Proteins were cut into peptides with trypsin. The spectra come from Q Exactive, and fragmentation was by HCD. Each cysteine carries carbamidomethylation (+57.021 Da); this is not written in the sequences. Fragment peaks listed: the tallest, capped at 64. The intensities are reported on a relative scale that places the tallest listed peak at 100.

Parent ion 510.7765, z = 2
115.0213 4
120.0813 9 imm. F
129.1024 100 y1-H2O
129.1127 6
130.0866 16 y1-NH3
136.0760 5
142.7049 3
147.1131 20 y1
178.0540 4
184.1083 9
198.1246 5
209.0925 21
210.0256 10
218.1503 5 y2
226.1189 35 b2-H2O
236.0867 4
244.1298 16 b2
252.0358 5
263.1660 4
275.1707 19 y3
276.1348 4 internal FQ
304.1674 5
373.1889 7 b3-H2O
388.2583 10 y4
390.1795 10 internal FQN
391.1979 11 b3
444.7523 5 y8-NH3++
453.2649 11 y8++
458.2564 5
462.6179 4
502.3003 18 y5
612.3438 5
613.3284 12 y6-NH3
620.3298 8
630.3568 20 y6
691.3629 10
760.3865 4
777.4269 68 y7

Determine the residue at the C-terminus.
Residue: lysine (K).

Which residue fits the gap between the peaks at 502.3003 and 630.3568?
gap=128.0565; residue=glutamine (Q); residue mass=128.0586

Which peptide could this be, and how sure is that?
DKFQNIGAK [high, 99%]

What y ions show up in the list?
y1, y2, y3, y4, y5, y6, y7 and y8.

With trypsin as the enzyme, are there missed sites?
1 found, after K2.